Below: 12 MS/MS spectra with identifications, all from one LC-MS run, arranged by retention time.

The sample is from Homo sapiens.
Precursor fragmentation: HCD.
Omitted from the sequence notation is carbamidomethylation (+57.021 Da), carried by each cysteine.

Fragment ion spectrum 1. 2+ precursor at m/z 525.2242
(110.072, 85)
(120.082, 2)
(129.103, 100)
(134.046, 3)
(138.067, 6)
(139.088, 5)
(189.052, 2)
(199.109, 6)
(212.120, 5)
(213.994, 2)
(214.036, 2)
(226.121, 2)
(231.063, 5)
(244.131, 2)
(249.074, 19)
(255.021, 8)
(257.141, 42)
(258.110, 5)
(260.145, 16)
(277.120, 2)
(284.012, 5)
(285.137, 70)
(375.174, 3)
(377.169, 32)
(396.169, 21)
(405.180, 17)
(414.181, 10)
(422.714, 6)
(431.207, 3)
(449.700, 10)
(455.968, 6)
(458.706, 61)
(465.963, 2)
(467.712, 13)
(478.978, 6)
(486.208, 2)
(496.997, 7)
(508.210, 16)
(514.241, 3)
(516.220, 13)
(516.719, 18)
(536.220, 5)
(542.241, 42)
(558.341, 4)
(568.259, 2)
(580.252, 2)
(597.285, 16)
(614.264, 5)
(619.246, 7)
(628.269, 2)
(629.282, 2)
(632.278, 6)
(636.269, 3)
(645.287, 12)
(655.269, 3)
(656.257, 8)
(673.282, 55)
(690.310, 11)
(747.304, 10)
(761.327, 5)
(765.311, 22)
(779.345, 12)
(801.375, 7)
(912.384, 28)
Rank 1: HFEQMKDD (confident, 99%)
Molecular formula: C44H64N12O16S | Intensity explained: 70% | From protein: Adenosylhomocysteinase (AHCY, P23526) | Taxon: Homo sapiens | Residues the ladder does not order: none
Assigned peaks: 110.072 -> imm H | 120.082 -> imm F | 134.046 -> y1 | 231.063 -> y2-H2O | 244.131 -> int. KD | 249.074 -> y2 | 257.141 -> a2 | 258.110 -> int. EQ | 260.145 -> int. MK | 277.120 -> int. FE | 285.137 -> b2 | 375.174 -> int. MKD | 377.169 -> y3 | 396.169 -> b3-H2O | 405.180 -> int. FEQ | 414.181 -> b3 | 449.700 -> b7-H2O++ | 458.706 -> b7++ | 508.210 -> y4 | 514.241 -> a4 | 516.220 -> parent-H2O++ | 536.220 -> int. FEQM | 542.241 -> b4 | 619.246 -> y5-NH3 | 636.269 -> y5 | 645.287 -> a5 | 655.269 -> b5-H2O | 656.257 -> b5-NH3 | 673.282 -> b5 | 747.304 -> y6-H2O | 765.311 -> y6 | 801.375 -> b6 | 912.384 -> y7

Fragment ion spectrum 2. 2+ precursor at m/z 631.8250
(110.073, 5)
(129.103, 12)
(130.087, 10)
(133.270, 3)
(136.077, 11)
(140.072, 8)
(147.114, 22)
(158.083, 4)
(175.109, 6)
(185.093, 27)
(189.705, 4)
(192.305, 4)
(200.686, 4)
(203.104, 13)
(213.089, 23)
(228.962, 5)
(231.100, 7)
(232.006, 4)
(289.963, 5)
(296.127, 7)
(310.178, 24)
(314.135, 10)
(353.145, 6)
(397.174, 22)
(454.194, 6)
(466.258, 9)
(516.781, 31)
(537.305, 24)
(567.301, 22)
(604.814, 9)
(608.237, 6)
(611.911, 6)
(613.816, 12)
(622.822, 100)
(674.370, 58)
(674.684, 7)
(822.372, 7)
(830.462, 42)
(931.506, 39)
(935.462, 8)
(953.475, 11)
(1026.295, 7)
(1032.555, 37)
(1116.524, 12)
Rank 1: ETTTGVHNLYK (confident, 99%)
Molecular formula: C55H87N15O19 | Intensity explained: 76% | From protein: Adenosylhomocysteinase (AHCY, P23526) | Taxon: Homo sapiens | Residues the ladder does not order: G5-V6, N8-L9
Assigned peaks: 110.073 -> imm H | 129.103 -> y1-H2O | 130.087 -> y1-NH3 | 136.077 -> imm Y | 147.114 -> y1 | 203.104 -> a2 | 213.089 -> b2-H2O | 231.100 -> b2 | 310.178 -> y2 | 314.135 -> b3-H2O | 466.258 -> y8++ | 516.781 -> y9++ | 537.305 -> y4 | 567.301 -> y10++ | 622.822 -> parent-H2O++ | 674.370 -> y5 | 822.372 -> b8-H2O | 830.462 -> y7 | 931.506 -> y8 | 935.462 -> b9-H2O | 953.475 -> b9 | 1032.555 -> y9 | 1116.524 -> b10

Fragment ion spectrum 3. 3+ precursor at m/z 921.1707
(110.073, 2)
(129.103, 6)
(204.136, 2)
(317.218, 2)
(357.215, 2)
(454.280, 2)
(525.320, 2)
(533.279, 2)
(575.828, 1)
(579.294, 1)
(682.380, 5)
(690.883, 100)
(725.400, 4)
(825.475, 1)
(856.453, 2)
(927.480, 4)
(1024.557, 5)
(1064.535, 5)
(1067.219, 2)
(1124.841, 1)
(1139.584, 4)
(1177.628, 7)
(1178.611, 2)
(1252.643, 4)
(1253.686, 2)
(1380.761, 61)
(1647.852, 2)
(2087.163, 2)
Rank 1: DKYPVGVHFLPKKLDEAVAEAHLGK (fairly confident, 90%)
Molecular formula: C128H201N33O35 | Intensity explained: 86% | From protein: Adenosylhomocysteinase (AHCY, P23526) | Taxon: Homo sapiens | Residues the ladder does not order: D1-P11, E16-V18, A19-E20, G24-K25
Assigned peaks: 110.073 -> imm H | 129.103 -> y1-H2O | 204.136 -> y2 | 317.218 -> y3 | 357.215 -> int. KLD | 454.280 -> y4 | 525.320 -> y5 | 682.380 -> b12-H2O++ | 690.883 -> y13++ | 725.400 -> y7 | 1024.557 -> y10 | 1139.584 -> y11 | 1252.643 -> y12 | 1253.686 -> b11 | 1380.761 -> y13

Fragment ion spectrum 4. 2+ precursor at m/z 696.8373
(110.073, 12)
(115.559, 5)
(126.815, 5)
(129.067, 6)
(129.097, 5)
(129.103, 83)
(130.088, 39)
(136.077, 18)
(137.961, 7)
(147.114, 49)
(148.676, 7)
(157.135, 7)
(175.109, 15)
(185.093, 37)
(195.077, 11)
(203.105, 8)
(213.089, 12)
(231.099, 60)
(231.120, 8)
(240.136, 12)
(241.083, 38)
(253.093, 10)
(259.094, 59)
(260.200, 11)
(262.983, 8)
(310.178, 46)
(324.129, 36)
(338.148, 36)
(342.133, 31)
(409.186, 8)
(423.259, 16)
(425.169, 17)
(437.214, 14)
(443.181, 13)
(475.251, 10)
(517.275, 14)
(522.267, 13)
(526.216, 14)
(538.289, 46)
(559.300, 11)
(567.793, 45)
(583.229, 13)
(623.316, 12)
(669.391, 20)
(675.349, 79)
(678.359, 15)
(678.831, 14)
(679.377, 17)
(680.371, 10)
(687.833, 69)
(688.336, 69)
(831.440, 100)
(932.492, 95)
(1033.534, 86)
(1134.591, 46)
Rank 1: EETTTGVHN(deam)LYK (confident, 99%)
Molecular formula: C60H93N15O23 | Intensity explained: 78% | From protein: Adenosylhomocysteinase (AHCY, P23526) | Taxon: Homo sapiens | Residues the ladder does not order: G6-V7
Assigned peaks: 110.073 -> imm H | 129.103 -> y1-H2O | 130.088 -> y1-NH3 | 136.077 -> imm Y | 147.114 -> y1 | 175.109 -> int. TT-CO | 185.093 -> int. TT-H2O | 203.105 -> int. TT | 231.099 -> a2 | 241.083 -> b2-H2O | 253.093 -> int. HN(deam) | 259.094 -> b2 | 310.178 -> y2 | 342.133 -> b3-H2O | 409.186 -> int. GVHN(deam) | 423.259 -> y3 | 443.181 -> b4-H2O | 517.275 -> y9++ | 538.289 -> y4 | 567.793 -> y10++ | 623.316 -> y11-H2O++ | 675.349 -> y5 | 687.833 -> parent-H2O++ | 688.336 -> parent-NH3++ | 831.440 -> y7 | 932.492 -> y8 | 1033.534 -> y9 | 1134.591 -> y10

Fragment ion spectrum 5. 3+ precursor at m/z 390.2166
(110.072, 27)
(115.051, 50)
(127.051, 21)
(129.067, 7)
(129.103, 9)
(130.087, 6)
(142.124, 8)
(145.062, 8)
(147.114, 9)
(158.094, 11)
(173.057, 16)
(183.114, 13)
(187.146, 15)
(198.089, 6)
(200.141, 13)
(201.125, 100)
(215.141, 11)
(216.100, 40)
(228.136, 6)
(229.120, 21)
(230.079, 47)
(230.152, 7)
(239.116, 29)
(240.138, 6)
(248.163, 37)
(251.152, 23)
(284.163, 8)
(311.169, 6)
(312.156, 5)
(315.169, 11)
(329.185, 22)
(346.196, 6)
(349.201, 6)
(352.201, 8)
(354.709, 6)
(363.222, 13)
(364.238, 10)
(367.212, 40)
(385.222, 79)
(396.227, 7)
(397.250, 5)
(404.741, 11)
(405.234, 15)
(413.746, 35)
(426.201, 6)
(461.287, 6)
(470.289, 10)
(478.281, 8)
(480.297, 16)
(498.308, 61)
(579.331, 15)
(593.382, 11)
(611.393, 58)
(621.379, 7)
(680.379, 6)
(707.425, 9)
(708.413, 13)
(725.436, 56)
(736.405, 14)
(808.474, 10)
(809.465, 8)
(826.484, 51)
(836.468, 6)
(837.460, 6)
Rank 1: GGDLTNLIHTK (confident, 99%)
Molecular formula: C50H85N15O17 | Intensity explained: 86% | From protein: Adenosylhomocysteinase (AHCY, P23526) | Taxon: Homo sapiens | Residues the ladder does not order: none
Assigned peaks: 110.072 -> imm H | 115.051 -> b2 | 129.103 -> y1-H2O | 130.087 -> y1-NH3 | 145.062 -> int. GD-CO | 147.114 -> y1 | 173.057 -> int. GD | 187.146 -> int. LT-CO | 198.089 -> int. TN-H2O | 200.141 -> int. NL-CO | 201.125 -> int. DL-CO | 215.141 -> int. LT | 216.100 -> int. TN | 228.136 -> int. NL | 229.120 -> int. DL | 230.079 -> b3 | 230.152 -> y2-H2O | 239.116 -> int. HT | 248.163 -> y2 | 251.152 -> int. IH | 329.185 -> int. LTN | 352.201 -> int. IHT | 354.709 -> y6-NH3++ | 363.222 -> y6++ | 364.238 -> int. LIH | 367.212 -> y3-H2O | 385.222 -> y3 | 404.741 -> y7-H2O++ | 405.234 -> y7-NH3++ | 413.746 -> y7++ | 426.201 -> b5-H2O | 461.287 -> y8-H2O++ | 470.289 -> y8++ | 478.281 -> int. NLIH | 480.297 -> y4-H2O | 498.308 -> y4 | 593.382 -> y5-H2O | 611.393 -> y5 | 707.425 -> y6-H2O | 708.413 -> y6-NH3 | 725.436 -> y6 | 808.474 -> y7-H2O | 809.465 -> y7-NH3 | 826.484 -> y7

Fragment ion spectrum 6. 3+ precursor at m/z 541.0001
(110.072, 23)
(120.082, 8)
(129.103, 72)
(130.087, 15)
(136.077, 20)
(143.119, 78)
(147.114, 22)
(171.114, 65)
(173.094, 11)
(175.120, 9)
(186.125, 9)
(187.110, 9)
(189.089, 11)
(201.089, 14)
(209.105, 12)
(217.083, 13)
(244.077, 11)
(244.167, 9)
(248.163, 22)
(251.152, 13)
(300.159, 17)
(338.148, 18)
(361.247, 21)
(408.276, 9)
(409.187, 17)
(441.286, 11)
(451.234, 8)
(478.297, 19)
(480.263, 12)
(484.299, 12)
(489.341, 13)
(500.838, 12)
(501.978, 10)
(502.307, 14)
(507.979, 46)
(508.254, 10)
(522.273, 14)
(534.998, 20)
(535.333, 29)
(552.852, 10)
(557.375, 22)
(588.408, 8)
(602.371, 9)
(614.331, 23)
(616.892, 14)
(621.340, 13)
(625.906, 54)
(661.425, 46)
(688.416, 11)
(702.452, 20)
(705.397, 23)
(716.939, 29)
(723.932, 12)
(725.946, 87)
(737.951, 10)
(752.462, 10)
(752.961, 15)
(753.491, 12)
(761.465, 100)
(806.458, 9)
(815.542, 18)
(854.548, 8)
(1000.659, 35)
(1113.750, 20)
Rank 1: VAEAHLGKLNVKLTK (confident, 99%)
Molecular formula: C73H129N21O20 | Intensity explained: 81% | From protein: Adenosylhomocysteinase (AHCY, P23526) | Taxon: Homo sapiens | Residues the ladder does not order: G7-K8
Assigned peaks: 110.072 -> imm H | 129.103 -> y1-H2O | 130.087 -> y1-NH3 | 143.119 -> a2 | 147.114 -> y1 | 171.114 -> b2 | 173.094 -> int. AE-CO | 186.125 -> int. GK | 201.089 -> int. AE | 209.105 -> int. AH | 248.163 -> y2 | 251.152 -> int. HL | 300.159 -> b3 | 338.148 -> int. EAH | 361.247 -> y3 | 408.276 -> y7++ | 409.187 -> int. AEAH | 441.286 -> y12+++ | 451.234 -> int. EAHL | 480.263 -> a5 | 484.299 -> y13+++ | 489.341 -> y4 | 500.838 -> y9++ | 507.979 -> y14+++ | 508.254 -> b5 | 534.998 -> parent-H2O+++ | 535.333 -> parent-H2O+++ isotope | 557.375 -> y10++ | 588.408 -> y5 | 621.340 -> b6 | 625.906 -> y11++ | 661.425 -> y12++ | 702.452 -> y6 | 716.939 -> y13-H2O++ | 725.946 -> y13++ | 737.951 -> b14++ | 752.462 -> y14-H2O++ | 752.961 -> y14-H2O++ isotope | 761.465 -> y14++ | 806.458 -> b8 | 815.542 -> y7 | 1000.659 -> y9 | 1113.750 -> y10

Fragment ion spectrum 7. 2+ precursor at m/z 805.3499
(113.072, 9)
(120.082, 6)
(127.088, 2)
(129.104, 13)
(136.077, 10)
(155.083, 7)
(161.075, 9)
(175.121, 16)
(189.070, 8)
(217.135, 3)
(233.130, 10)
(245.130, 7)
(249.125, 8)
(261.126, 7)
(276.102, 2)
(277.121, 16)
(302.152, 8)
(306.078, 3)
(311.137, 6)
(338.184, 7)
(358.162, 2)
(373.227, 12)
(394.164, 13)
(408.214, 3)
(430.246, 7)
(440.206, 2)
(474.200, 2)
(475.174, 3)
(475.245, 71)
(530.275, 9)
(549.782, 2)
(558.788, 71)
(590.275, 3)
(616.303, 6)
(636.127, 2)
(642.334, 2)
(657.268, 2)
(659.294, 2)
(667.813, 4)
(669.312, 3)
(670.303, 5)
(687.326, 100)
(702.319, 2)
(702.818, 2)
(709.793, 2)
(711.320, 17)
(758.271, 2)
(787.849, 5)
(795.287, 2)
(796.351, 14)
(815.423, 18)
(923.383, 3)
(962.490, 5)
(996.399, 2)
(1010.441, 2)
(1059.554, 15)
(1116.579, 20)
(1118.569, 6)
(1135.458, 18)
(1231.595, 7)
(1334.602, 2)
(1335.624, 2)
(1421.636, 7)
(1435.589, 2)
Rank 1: MSCDGPFKPDHYR (confident, 99%)
Molecular formula: C69H100N20O21S2 | Intensity explained: 73% | From protein: Adenosylhomocysteinase (AHCY, P23526) | Taxon: Homo sapiens | Residues the ladder does not order: M1-C3
Assigned peaks: 120.082 -> imm F | 127.088 -> int. GP-CO | 136.077 -> imm Y | 155.083 -> int. GP | 175.121 -> y1 | 217.135 -> int. PF-CO | 245.130 -> int. PF | 302.152 -> int. GPF | 338.184 -> y2 | 373.227 -> int. PFK | 408.214 -> y6++ | 430.246 -> int. GPFK | 475.245 -> y3 | 530.275 -> y8++ | 549.782 -> y9-H2O++ | 558.788 -> y9++ | 590.275 -> y4 | 616.303 -> y10++ | 669.312 -> y5-H2O | 670.303 -> y5-NH3 | 687.326 -> y5 | 709.793 -> b12-NH3++ | 795.287 -> b7 | 796.351 -> parent-H2O++ | 815.423 -> y6 | 923.383 -> b8 | 962.490 -> y7 | 1059.554 -> y8 | 1116.579 -> y9 | 1135.458 -> b10 | 1231.595 -> y10 | 1435.589 -> b12

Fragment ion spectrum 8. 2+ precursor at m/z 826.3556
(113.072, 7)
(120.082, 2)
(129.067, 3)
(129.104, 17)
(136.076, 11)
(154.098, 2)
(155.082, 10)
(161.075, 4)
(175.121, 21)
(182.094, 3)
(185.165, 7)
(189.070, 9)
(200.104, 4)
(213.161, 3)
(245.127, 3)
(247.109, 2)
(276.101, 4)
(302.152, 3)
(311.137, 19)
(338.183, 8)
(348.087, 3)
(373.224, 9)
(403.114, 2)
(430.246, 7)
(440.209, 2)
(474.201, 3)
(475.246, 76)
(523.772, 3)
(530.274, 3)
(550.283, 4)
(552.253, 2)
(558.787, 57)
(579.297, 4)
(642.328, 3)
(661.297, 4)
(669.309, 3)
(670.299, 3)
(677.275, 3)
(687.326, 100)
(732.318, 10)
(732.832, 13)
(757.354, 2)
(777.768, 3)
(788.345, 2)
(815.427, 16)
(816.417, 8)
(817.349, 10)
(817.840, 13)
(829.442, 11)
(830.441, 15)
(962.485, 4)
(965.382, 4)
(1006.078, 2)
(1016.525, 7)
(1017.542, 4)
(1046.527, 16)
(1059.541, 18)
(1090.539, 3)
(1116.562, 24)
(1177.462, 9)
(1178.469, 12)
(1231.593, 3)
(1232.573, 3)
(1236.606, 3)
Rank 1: (ac)-MSCDGPFKPDHYR (confident, 99%)
Molecular formula: C71H102N20O22S2 | Intensity explained: 67% | From protein: Adenosylhomocysteinase (AHCY, P23526) | Taxon: Homo sapiens | Residues the ladder does not order: M1-C3, P9-D10
Assigned peaks: 120.082 -> imm F | 136.076 -> imm Y | 155.082 -> int. GP | 175.121 -> y1 | 245.127 -> int. PF | 302.152 -> int. GPF | 338.183 -> y2 | 373.224 -> int. PFK | 403.114 -> b3-H2O | 430.246 -> int. GPFK | 475.246 -> y3 | 530.274 -> y8++ | 558.787 -> y9++ | 669.309 -> y5-H2O | 670.299 -> y5-NH3 | 687.326 -> y5 | 815.427 -> y6 | 817.349 -> parent-H2O++ | 817.840 -> parent-NH3++ | 962.485 -> y7 | 965.382 -> b8 | 1059.541 -> y8 | 1116.562 -> y9 | 1177.462 -> b10 | 1178.469 -> b10 isotope | 1231.593 -> y10

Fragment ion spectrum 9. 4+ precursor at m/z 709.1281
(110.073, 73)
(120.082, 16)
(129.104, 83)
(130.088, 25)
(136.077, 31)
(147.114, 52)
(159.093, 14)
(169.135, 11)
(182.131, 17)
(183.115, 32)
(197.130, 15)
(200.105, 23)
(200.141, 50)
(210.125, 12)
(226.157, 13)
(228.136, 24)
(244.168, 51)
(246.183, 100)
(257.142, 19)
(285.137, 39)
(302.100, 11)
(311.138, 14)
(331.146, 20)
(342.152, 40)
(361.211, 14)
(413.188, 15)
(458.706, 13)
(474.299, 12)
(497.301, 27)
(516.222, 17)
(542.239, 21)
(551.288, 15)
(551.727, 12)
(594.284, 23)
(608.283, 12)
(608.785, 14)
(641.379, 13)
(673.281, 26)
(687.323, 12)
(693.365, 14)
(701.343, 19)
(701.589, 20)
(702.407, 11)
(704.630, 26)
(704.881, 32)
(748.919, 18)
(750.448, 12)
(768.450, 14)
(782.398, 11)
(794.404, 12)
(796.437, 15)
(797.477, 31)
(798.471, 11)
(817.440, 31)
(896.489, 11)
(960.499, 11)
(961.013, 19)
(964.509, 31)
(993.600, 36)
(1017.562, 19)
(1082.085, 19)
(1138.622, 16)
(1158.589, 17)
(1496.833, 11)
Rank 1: QVMAQIELWTHPDKYPVGVHFLPK (confident, 99%)
Molecular formula: C134H201N33O33S | Intensity explained: 64% | From protein: Adenosylhomocysteinase (AHCY, P23526) | Taxon: Homo sapiens | Residues the ladder does not order: Q1-V2, M3-Q5, W9-T10, P12-Y15, P16-V17, G18-V19, H20-L22
Assigned peaks: 110.073 -> imm H | 120.082 -> imm F | 129.104 -> y1-H2O | 130.088 -> y1-NH3 | 136.077 -> imm Y | 147.114 -> y1 | 159.093 -> imm W | 169.135 -> int. PV-CO | 197.130 -> int. PV | 200.105 -> int. AQ | 200.141 -> a2 | 210.125 -> b2-H2O | 226.157 -> y2-H2O | 228.136 -> b2 | 244.168 -> y2 | 257.142 -> int. HF-CO | 285.137 -> int. HF | 331.146 -> int. MAQ | 342.152 -> b3-NH3 | 413.188 -> b4-NH3 | 497.301 -> y9++ | 641.379 -> y5 | 704.630 -> parent-H2O++++ | 704.881 -> parent-NH3++++ | 748.919 -> y13++ | 782.398 -> b7-H2O | 797.477 -> y7 | 817.440 -> y14++ | 896.489 -> b23+++ | 960.499 -> b16-H2O++ | 961.013 -> y16++ | 993.600 -> y9 | 1017.562 -> y17++ | 1082.085 -> y18++ | 1138.622 -> y19++ | 1496.833 -> y13

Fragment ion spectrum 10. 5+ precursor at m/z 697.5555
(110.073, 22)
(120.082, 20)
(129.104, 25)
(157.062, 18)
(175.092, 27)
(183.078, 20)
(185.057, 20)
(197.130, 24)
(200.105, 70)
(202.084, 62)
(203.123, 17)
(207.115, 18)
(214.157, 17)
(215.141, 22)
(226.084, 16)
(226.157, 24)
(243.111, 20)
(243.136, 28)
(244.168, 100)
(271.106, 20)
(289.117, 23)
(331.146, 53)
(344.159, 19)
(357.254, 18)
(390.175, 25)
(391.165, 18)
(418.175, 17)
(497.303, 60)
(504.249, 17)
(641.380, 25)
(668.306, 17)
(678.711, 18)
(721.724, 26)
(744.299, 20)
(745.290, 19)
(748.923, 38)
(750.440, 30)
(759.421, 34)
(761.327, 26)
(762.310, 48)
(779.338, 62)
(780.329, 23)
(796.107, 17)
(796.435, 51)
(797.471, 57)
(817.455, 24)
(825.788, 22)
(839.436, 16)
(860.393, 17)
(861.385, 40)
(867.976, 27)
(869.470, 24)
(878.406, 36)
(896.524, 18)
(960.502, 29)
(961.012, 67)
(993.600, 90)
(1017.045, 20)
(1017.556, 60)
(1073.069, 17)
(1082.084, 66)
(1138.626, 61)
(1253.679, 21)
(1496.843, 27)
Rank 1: SNSFTNQVMAQIELWTHPDKYPVGVHFLPK (confident, 99%)
Molecular formula: C161H239N41O44S | Intensity explained: 77% | From protein: Adenosylhomocysteinase (AHCY, P23526) | Taxon: Homo sapiens | Residues the ladder does not order: S1-N2, F4-Q7, A10-Q11, P18-Y21, P22-V23, G24-V25, H26-F27, P29-K30
Assigned peaks: 110.073 -> imm H | 120.082 -> imm F | 129.104 -> y1-H2O | 185.057 -> b2-NH3 | 197.130 -> int. PV | 200.105 -> int. AQ | 202.084 -> b2 | 215.141 -> int. IE-CO | 226.157 -> y2-H2O | 243.111 -> int. NQ | 243.136 -> int. IE | 244.168 -> y2 | 271.106 -> b3-H2O | 289.117 -> b3 | 331.146 -> int. MAQ | 344.159 -> int. TNQ | 357.254 -> y3 | 418.175 -> b4-H2O | 497.303 -> y9++ | 504.249 -> int. PDKY | 641.380 -> y5 | 678.711 -> y17+++ | 721.724 -> y18+++ | 748.923 -> y13++ | 759.421 -> y19+++ | 761.327 -> b7-H2O | 762.310 -> b7-NH3 | 779.338 -> b7 | 797.471 -> y7 | 817.455 -> y14++ | 825.788 -> y21+++ | 860.393 -> b8-H2O | 861.385 -> b8-NH3 | 867.976 -> y15++ | 869.470 -> y22+++ | 878.406 -> b8 | 961.012 -> y16++ | 993.600 -> y9 | 1017.556 -> y17++ | 1073.069 -> y18-H2O++ | 1082.084 -> y18++ | 1138.626 -> y19++ | 1496.843 -> y13

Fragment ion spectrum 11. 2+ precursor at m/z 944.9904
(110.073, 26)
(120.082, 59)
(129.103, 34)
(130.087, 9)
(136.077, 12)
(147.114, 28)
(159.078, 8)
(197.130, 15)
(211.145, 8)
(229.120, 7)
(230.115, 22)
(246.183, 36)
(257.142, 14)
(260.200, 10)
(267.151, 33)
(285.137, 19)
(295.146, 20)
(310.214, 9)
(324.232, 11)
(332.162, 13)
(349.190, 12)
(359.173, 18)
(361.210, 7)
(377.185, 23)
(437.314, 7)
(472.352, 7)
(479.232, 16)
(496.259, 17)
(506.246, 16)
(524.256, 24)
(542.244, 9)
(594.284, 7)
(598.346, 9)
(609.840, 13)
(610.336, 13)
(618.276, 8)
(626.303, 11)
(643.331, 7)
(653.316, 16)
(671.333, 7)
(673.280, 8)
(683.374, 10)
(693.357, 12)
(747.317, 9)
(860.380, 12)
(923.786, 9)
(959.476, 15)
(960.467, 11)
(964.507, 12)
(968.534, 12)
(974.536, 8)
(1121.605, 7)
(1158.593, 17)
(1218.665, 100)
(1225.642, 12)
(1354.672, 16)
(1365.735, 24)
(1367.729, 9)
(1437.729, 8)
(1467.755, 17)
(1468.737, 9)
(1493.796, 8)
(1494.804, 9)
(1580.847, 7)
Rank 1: FFTGAFPFNMQELVLK (confident, 99%)
Molecular formula: C92H133N19O22S | Intensity explained: 56% | From protein: Ankyrin repeat domain-containing protein 40 (ANKRD40, Q6AI12) | Taxon: Homo sapiens | Residues the ladder does not order: G4-A5, N9-E12, L13-V14
Assigned peaks: 120.082 -> imm F | 129.103 -> y1-H2O | 130.087 -> y1-NH3 | 147.114 -> y1 | 230.115 -> int. TGA | 260.200 -> y2 | 267.151 -> a2 | 295.146 -> b2 | 359.173 -> int. PFN | 377.185 -> int. FTGA | 472.352 -> y4 | 496.259 -> a5 | 506.246 -> b5-H2O | 524.256 -> b5 | 609.840 -> y10++ | 610.336 -> y10++ isotope | 618.276 -> int. PFNMQ | 643.331 -> a6 | 653.316 -> b6-H2O | 671.333 -> b6 | 683.374 -> y11++ | 747.317 -> int. PFNMQE | 974.536 -> y8 | 1121.605 -> y9 | 1218.665 -> y10 | 1365.735 -> y11 | 1493.796 -> y13 | 1494.804 -> y13 isotope

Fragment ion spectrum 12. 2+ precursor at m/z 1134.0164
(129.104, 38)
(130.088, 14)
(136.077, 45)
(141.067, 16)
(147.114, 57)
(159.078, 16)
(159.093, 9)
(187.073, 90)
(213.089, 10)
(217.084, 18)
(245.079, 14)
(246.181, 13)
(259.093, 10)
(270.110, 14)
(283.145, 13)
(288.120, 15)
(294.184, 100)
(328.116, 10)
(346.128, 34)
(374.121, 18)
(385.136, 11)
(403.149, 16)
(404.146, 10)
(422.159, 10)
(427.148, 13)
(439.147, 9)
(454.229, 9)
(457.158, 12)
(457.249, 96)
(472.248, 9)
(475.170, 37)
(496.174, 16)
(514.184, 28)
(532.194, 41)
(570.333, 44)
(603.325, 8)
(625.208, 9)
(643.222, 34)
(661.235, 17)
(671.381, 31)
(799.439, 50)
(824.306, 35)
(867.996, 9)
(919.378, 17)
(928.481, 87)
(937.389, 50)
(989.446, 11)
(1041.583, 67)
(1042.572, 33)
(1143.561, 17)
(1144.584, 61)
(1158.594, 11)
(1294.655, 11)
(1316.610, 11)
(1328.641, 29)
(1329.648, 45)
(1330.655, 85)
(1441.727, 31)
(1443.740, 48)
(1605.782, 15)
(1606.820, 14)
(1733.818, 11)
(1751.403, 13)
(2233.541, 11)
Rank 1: ETDEEYLWCIEQTLYFK (confident, 99%)
Molecular formula: C104H147N21O34S | Intensity explained: 40% | From protein: Adenosylhomocysteinase (AHCY, P23526) | Taxon: Homo sapiens | Residues the ladder does not order: E1-D3, E5-I10
Assigned peaks: 129.104 -> y1-H2O | 130.088 -> y1-NH3 | 136.077 -> imm Y | 147.114 -> y1 | 159.093 -> imm W | 213.089 -> b2-H2O | 294.184 -> y2 | 328.116 -> b3-H2O | 346.128 -> b3 | 374.121 -> int. DEE | 404.146 -> int. EEY-H2O | 422.159 -> int. EEY | 457.158 -> b4-H2O | 457.249 -> y3 | 475.170 -> b4 | 570.333 -> y4 | 671.381 -> y5 | 799.439 -> y6 | 928.481 -> y7